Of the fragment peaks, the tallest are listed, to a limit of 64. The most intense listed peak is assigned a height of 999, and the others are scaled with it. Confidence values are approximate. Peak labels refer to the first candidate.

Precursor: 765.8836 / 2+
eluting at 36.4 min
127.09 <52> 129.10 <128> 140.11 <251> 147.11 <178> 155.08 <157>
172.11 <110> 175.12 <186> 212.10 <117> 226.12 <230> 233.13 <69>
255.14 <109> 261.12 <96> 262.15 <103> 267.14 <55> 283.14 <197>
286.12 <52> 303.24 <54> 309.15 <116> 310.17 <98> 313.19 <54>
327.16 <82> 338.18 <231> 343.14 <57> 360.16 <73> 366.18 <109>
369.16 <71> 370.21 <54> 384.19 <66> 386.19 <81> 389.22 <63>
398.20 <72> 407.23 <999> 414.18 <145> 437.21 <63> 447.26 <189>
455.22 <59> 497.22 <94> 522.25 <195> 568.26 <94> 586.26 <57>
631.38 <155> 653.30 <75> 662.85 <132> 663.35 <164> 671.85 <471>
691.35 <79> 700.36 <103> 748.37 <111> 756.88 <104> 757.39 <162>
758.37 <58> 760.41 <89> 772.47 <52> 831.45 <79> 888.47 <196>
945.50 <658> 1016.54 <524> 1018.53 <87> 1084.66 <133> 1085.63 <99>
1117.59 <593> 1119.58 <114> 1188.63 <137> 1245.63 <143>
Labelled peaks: 127.09 [int GP-CO] | 129.10 [y1-H2O] | 147.11 [y1] | 155.08 [int GP] | 212.10 [int GPG] | 226.12 [int PGA] | 283.14 [int GPGA] | 286.12 [b3] | 327.16 [int PGAT] | 343.14 [b4] | 386.19 [a5] | 398.20 [int PGATA] | 414.18 [b5] | 447.26 [y4] | 455.22 [int PGATAG] | 497.22 [b6-H2O] | 568.26 [b7-H2O] | 586.26 [b7] | 631.38 [y5] | 662.85 [y14-H2O++] | 663.35 [y14-NH3++] | 671.85 [y14++] | 691.35 [y15-H2O++] | 700.36 [y15++] | 756.88 [precursor-H2O++] | 757.39 [precursor-H2O++ M+1] | 760.41 [y6] | 831.45 [y7] | 888.47 [y8] | 945.50 [y9] | 1016.54 [y10] | 1117.59 [y11] | 1188.63 [y12] | 1245.63 [y13]
Interpretation: MGPGATAGGAEK[Propionyl]SNVK
Confidence: 0.90
Other candidates: none found
Monoisotopic mass: 1529.7508 Da
Bonds covered: 13 of 15
Source protein: Ras-related protein Rab-1A (RAB1A, P62820)
Residues: 176-191
Protein's organism: Homo sapiens
Order not fixed by the main ion series: S13-V15

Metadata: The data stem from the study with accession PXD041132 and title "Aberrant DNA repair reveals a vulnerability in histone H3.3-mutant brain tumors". The sample analysed here came from Homo sapiens. Sample conditions: strain: U2OS; material: cells (histone gel bands from total extract). Digestion was done with trypsin. For these measurements the instrument was Q Exactive HF and fragmentation was done by HCD.